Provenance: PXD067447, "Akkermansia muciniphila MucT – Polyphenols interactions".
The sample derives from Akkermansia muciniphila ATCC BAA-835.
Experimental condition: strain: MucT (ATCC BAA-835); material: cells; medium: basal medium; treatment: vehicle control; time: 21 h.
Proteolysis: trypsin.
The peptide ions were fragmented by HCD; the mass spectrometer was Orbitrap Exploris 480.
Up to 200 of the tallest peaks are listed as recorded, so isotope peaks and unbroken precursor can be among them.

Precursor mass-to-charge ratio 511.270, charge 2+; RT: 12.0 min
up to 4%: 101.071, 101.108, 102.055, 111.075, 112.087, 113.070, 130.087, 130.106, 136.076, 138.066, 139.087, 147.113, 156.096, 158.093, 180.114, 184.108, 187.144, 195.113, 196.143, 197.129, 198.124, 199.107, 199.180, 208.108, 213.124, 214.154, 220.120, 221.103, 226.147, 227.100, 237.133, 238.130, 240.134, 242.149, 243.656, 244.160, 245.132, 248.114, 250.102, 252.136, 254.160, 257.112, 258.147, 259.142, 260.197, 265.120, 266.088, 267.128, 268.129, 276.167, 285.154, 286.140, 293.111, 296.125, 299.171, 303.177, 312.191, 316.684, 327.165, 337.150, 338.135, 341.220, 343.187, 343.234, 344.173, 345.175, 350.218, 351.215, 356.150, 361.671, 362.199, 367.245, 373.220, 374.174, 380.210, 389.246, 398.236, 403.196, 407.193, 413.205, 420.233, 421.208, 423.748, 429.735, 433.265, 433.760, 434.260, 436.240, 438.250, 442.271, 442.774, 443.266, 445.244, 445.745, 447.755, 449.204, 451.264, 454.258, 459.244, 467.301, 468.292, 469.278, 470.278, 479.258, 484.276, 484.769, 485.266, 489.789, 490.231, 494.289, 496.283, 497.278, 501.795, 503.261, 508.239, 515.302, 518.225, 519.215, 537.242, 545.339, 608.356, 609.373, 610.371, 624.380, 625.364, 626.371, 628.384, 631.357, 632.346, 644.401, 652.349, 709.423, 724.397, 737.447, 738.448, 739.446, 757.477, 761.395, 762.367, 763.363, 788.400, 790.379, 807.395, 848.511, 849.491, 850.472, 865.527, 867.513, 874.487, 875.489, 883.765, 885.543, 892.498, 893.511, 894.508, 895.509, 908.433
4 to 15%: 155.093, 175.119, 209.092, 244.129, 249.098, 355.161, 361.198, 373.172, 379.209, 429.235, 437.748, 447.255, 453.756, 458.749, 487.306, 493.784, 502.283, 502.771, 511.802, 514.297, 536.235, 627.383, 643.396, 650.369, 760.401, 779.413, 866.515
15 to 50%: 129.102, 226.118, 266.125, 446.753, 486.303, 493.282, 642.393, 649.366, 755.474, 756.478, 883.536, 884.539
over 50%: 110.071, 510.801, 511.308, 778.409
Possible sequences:
* DKEYPLTR, probability 99%
Elemental formula: C45H72N12O15
Theoretical neutral mass: 1020.5240 Da
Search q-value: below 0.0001
Observed mass: 1020.525 Da
Interpreted peaks: immonium K 101.108, immonium E 102.055, immonium R-NH3 112.087, immonium Y 136.076, y1-NH3 158.093, y1 175.119, b2-H2O 226.118, b2-NH3 227.100, y4²⁺ 243.656, b2 244.129, y4²⁺ iso1 244.160, b2 iso1 245.132, y2-NH3 259.142, y2 276.167, internal-PLT 312.191, b3-H2O 355.161, b3 373.172, b3 iso1 374.174, y3 389.246, internal-KEY-H2O 403.196, internal-KEY 421.208, y7-NH3²⁺ 445.244, y7-NH3²⁺ iso1 445.745, y7²⁺ 453.756, y7²⁺ iso1 454.258, y4-H2O 468.292, y4-NH3 469.278, y4-NH3 iso1 470.278, y4 486.303, y4 iso1 487.306, a4 508.239, b4-H2O 518.225, b4 536.235, b4 iso1 537.242, y5-H2O 631.357, y5-NH3 632.346, y5 649.366, y5 iso1 650.369, y6-H2O 760.401, y6 778.409, y6 iso1 779.413